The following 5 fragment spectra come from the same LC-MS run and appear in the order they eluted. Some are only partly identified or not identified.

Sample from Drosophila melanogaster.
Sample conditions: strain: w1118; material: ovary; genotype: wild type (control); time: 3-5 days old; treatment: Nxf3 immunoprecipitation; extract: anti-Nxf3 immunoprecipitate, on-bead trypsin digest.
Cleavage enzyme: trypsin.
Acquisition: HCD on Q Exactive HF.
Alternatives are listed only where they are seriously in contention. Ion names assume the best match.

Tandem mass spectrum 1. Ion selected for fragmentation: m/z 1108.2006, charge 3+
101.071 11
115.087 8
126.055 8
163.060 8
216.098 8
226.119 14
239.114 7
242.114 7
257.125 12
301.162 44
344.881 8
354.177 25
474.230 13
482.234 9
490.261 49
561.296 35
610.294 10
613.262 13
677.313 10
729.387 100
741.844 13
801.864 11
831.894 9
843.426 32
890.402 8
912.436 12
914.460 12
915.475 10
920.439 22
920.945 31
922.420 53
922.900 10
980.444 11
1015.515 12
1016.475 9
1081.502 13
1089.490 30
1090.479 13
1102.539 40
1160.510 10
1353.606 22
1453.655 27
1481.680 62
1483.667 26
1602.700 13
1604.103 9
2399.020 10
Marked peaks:
ion	m/z
y4	490.26
y5	561.30
y7	729.39
y8	843.43
y9	914.46
y10	1015.52
y11	1102.54
y17(2+)	920.44
b3	301.16
b10	980.44
b11	1081.50
b14	1353.61
b14(2+)	677.31
b15	1481.68
y28-NH3(2+)	1453.66
internal SQ	216.10
internal QP	226.12
internal QQ	257.13
internal QQP	354.18
internal QQPQ	482.23
internal PQQQQ	610.29
imm(Q)	101.07
y17(2+) M+1	920.95
Best candidate: SGRPPPGEMATGSQQPQQQQQSTANPAASQQK selected as M+2
Confidence in the match: probable, 85%
Intensity explained: 66%; Species: Drosophila melanogaster; Neutral mass: 3321.580 Da (M+2 peak); Order not fixed by the main ion series: S1-R3, P4-A10, G12-Q14, P16-Q21, P26-A27, S29-K32

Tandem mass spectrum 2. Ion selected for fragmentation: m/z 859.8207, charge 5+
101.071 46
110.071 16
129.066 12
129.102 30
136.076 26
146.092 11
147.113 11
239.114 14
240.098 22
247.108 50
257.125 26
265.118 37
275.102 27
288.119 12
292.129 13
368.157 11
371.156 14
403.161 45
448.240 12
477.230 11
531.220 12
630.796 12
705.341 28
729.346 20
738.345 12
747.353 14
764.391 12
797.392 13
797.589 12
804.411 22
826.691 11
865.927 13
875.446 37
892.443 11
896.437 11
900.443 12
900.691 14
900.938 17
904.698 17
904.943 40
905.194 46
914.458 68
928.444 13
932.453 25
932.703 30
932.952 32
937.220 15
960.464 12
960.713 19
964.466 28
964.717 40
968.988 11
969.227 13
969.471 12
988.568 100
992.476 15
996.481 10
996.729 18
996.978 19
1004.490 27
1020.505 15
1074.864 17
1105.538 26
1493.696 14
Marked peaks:
ion	m/z
y1	147.11
y4	477.23
y4(2+)	239.11
y8	914.46
y14(2+)	764.39
y16(2+)	892.44
y18(2+)	1020.51
y1-H2O	129.10
y5-NH3(2+)	288.12
y8-H2O	896.44
b2-H2O	275.10
b3-H2O	403.16
b4-H2O	531.22
a2	265.12
internal QAG	257.13
imm(Q)	101.07
imm(H)	110.07
imm(Y)	136.08
Best candidate: EYQQQGVTHYGQQALQHQQQQQQAGQQTKPPKDESNK selected as M+3
Confidence in the match: possible, 55%
Neutral mass: 4294.067 Da (M+3 peak)

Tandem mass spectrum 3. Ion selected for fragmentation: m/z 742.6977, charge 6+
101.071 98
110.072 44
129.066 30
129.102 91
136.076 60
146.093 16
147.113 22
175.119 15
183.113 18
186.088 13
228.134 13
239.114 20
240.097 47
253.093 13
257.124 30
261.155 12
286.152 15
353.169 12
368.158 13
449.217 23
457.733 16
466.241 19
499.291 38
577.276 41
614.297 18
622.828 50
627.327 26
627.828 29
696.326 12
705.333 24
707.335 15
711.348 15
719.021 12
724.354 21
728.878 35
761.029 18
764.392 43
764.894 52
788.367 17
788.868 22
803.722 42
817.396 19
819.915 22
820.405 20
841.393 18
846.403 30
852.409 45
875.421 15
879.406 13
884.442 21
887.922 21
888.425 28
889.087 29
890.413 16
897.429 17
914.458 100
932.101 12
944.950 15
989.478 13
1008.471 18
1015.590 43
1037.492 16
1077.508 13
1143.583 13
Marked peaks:
ion	m/z
y1	147.11
y2	261.16
y4(2+)	239.11
y7	817.40
y8	914.46
y8(2+)	457.73
y10	1143.58
y13(2+)	728.88
y14(2+)	764.39
b2	286.15
b3	449.22
b4	577.28
b5	705.33
b5(2+)	353.17
b7	890.41
b8	989.48
b10(2+)	614.30
b13(2+)	788.37
b14(2+)	852.41
b15(2+)	887.92
b18(2+)	1077.51
b23(3+)	932.10
y1-H2O	129.10
y8-NH3	897.43
y11-H2O(2+)	627.33
y11-NH3(2+)	627.83
y15-NH3(2+)	819.92
b15-NH3(2+)	879.41
internal AG	129.07
internal QG	186.09
internal QQ	257.12
imm(Q)	101.07
imm(H)	110.07
imm(Y)	136.08
y14(2+) M+1	764.89
b13(2+) M+1	788.87
b15(2+) M+1	888.43
Best candidate: REYQQQGVTHYGQQALQ(deam)HQQQQQQAGQQTKPPKDESNK selected as M+2
Confidence in the match: unlikely, 35%
Close rivals: REYQQQGVTHYGQQALQHQQQQQQAGQQTKPPKDESNK selected as M+3, unlikely, 10%; REYQQQGVTHYGQQALQHQQQQQQ(deam)AGQQTKPPKDESNK selected as M+2, unlikely, 10%; REYQQQGVTHYGQQALQHQ(deam)QQQQQAGQQTKPPKDESNK selected as M+2, unlikely, 5%
Neutral mass: 4450.143 Da (M+2 peak)

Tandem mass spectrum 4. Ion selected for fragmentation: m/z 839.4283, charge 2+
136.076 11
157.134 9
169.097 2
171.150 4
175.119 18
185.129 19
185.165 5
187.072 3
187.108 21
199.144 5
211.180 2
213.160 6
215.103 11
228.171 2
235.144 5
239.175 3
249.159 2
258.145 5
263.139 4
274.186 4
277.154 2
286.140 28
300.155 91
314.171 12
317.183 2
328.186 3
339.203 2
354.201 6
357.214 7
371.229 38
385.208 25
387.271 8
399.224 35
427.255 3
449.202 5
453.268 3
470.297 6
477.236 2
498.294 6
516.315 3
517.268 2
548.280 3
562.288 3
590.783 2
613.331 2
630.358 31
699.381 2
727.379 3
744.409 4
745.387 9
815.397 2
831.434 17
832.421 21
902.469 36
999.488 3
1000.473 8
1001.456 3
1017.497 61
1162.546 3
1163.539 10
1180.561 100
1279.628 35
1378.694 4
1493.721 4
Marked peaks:
ion	m/z
y1	175.12
y2	274.19
y3	387.27
y4	516.32
y5	630.36
y7	831.43
y8	902.47
y9	1017.50
y10	1180.56
y10(2+)	590.78
y11	1279.63
y12	1378.69
y13	1493.72
b2	185.13
b3	300.16
b4	399.22
b5	498.29
b11	1162.55
y5-NH3	613.33
y6-NH3	727.38
y9-H2O	999.49
y9-NH3	1000.47
y10-NH3	1163.54
a2	157.13
a4	371.23
a5	470.30
internal VV-CO	171.15
internal LV-CO	185.17
internal AD	187.07
internal DV-CO	187.11
internal VV	199.14
internal LV	213.16
internal DV	215.10
internal VY-CO	235.14
internal VY	263.14
internal ADV	286.14
internal DVV	314.17
internal ADVV	385.21
internal VYN(deam)A	449.20
internal DVVY	477.24
imm(Y)	136.08
Best candidate: IADVVYN(deam)ASNNELVR
Confidence in the match: probable, 95%
Close rivals: IADVVYNASN(deam)NELVR, unlikely, 5%
Intensity explained: 88%; Species: Drosophila melanogaster; Neutral mass: 1676.842 Da; Order not fixed by the main ion series: I1-A2, S9-N10

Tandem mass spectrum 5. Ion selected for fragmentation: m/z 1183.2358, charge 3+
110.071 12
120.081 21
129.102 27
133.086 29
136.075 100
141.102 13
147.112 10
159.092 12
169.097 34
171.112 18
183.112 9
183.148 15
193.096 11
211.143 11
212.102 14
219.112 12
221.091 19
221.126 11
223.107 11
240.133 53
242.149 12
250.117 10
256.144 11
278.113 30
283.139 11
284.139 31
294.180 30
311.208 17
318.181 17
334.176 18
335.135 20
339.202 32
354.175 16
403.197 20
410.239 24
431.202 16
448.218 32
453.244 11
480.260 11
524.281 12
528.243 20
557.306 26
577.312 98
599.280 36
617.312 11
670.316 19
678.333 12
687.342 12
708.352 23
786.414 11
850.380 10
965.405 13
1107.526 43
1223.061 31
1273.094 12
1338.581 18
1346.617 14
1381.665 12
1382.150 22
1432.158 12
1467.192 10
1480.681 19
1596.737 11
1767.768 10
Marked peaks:
ion	m/z
y1	147.11
y2	294.18
y3	480.26
y4	577.31
y5	708.35
y9	1107.53
y12	1480.68
y15	1767.77
y21(2+)	1223.06
b2	171.11
b3	334.18
b4	448.22
b7	687.34
b8	786.41
y1-H2O	129.10
b5-NH3	528.24
b6-NH3	599.28
b7-NH3	670.32
internal PA-CO	141.10
internal PA	169.10
internal PI-CO	183.15
internal GY-CO	193.10
internal PI	211.14
internal NP	212.10
internal AF	219.11
internal GY	221.09
internal PAA	240.13
internal AAV	242.15
internal YN-CO	250.12
internal PW-CO	256.14
internal YN	278.11
internal NPA	283.14
internal PW	284.14
internal VAF	318.18
internal GYN	335.14
internal PAAV	339.20
internal NPAA	354.18
internal PAAVA	410.24
internal PAAVAF	557.31
internal PISGWH	678.33
imm(H)	110.07
imm(F)	120.08
imm(Y)	136.08
imm(W)	159.09
Best candidate: IGYNPAAVAFVPISGWHGDN(deam)MLEPSTNMPWFK
Confidence in the match: probable, 85%
Intensity explained: 79%; Species: Drosophila melanogaster; Neutral mass: 3546.686 Da; Order not fixed by the main ion series: I1-G2, P5-A7, A9-V11, P12-H17, G18-N20, M21-E23, P24-N27